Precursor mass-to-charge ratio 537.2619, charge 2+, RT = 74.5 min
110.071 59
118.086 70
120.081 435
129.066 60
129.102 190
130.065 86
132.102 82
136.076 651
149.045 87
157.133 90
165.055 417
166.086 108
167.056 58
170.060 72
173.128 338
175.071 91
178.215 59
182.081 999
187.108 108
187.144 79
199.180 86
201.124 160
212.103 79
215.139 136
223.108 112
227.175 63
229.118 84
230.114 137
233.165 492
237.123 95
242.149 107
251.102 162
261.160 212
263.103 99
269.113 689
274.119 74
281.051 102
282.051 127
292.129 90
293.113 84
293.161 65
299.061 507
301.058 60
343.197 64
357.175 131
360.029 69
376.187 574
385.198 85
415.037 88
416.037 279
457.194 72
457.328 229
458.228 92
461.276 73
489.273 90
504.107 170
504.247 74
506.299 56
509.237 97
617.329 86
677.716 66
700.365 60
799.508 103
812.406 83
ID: LFDLQTSSY [almost certain, 99%]
Mods: none
Mass error: +1.4 ppm
Explained intensity: 54%
Protein: Tetratricopeptide repeat protein 28 (TTC28, Q96AY4)
Position in protein: 1164-1172
Protein's organism: Homo sapiens
Measured neutral mass: 1072.509 Da
Stretches of unproven order: L1-F2, T6-S7
Peak annotations: 120.081 F immonium, 136.076 Y immonium, 175.071 internal SS, 182.081 y1, 201.124 internal DL-CO, 212.103 internal QT-H2O, 229.118 internal DL, 230.114 internal QT, 233.165 a2, 242.149 internal LQ, 251.102 y2-H2O, 261.160 b2, 263.103 internal FD, 269.113 y2, 343.197 internal LQT, 357.175 internal DLQ, 376.187 b3, 457.194 y4, 458.228 internal DLQT, 461.276 a4, 489.273 b4, 504.247 internal FDLQ, 617.329 b5, 700.365 b6-H2O

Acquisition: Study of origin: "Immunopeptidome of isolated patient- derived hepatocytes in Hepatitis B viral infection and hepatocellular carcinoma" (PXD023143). The biological source of the sample is Homo sapiens. The sample: extract: HLA-I bound peptides (immunoprecipitation). Digestion enzyme: none used. Recorded with HCD fragmentation (instrument: Orbitrap Fusion Lumos).